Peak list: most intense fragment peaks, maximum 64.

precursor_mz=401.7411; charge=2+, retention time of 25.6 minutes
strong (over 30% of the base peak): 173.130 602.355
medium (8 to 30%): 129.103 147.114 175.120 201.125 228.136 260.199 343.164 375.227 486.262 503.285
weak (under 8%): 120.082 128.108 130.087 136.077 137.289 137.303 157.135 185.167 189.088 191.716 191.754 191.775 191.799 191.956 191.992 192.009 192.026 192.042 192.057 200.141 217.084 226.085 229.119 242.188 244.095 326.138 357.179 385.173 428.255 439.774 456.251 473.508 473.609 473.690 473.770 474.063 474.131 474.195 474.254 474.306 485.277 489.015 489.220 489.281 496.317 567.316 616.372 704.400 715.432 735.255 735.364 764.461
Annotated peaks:
* 147.114 = y1 +K
* 260.199 = y2 +L
* 375.227 = y3 +D
* 503.285 = y4 +Q
* 602.355 = y5 +V
* 201.125 = b2 +SL
* 428.255 = b4 +VQ
* 129.103 = y1-H2O
* 130.087 = y1-NH3
* 242.188 = y2-H2O
* 485.277 = y4-H2O
* 486.262 = y4-NH3
* 173.130 = a2
* 200.141 = int(VQ-CO)
* 228.136 = int(VQ)
* 229.119 = int(DL)
* 244.095 = int(QD)
* 343.164 = int(VQD)
* 357.179 = int(QDL)
* 456.251 = int(LVQD)
Possible identities:
1. SLVQDLK 99%
Calculated mass: 801.4596 Da; Share of listed intensity explained: 77%; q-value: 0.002; Observed mass: 801.468 Da; Order not shown by the fragments: S1-L2

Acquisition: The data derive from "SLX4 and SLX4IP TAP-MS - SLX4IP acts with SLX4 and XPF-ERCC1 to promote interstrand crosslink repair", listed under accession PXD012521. The biological source of the sample is Homo sapiens. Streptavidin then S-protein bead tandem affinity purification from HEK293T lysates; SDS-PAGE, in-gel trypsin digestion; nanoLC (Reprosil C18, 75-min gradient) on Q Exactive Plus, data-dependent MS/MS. For digestion, trypsin was used. The spectra were recorded with HCD fragmentation.